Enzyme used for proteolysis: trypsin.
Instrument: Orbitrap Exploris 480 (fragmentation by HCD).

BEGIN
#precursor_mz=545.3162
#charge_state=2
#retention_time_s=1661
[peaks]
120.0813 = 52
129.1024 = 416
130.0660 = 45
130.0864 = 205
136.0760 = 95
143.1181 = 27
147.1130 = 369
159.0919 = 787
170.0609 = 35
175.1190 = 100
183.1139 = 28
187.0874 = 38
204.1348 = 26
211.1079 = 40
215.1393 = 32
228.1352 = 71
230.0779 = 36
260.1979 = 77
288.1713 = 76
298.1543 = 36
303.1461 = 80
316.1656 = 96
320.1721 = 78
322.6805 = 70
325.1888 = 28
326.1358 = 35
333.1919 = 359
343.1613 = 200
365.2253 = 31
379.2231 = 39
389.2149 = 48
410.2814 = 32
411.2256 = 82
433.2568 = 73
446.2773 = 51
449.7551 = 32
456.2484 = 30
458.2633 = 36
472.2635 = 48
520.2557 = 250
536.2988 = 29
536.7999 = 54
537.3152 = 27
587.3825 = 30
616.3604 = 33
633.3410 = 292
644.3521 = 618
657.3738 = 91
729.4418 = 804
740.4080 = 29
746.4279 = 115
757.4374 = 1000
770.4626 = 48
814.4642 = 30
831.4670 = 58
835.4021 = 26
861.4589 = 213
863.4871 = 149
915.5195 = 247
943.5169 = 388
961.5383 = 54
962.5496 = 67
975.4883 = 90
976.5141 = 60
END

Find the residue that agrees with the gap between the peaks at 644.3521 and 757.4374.
Observed difference: 113.0853. Matching residue: leucine or isoleucine (L/I). Residue mass: 113.0841.

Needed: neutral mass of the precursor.
Taking the proton mass 1.00728 off the m/z and then multiplying by 2 gives 1088.618 Da.

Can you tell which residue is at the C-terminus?
It is lysine (K).

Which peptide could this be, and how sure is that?
#1 YRIPNIWK (prob. 99%)

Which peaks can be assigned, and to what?
147.1130,y1 +K
333.1919,y2 +W
446.2773,y3 +I
657.3738,y5 +PN
770.4626,y6 +I
320.1721,b2 +YR
433.2568,b3 +I
644.3521,b5 +PN
322.6805,b5^2+
757.4374,b6 +I
379.2231,b6^2+
943.5169,b7 +W
472.2635,b7^2+
129.1024,y1-H2O
130.0864,y1-NH3
316.1656,y2-NH3
303.1461,b2-NH3
740.4080,b6-NH3
616.3604,a5
729.4418,a6
915.5195,a7
536.7999,p-NH3^2+
228.1352,internal-NI
325.1888,internal-IPN
136.0760,immonium Y
159.0919,immonium W

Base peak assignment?
For m/z 757.4374, the assignment is b6: the first 6 residues (YRIPNI), charge 1+.

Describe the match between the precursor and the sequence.
+4.4 ppm, based on a calculated m/z of 545.3138.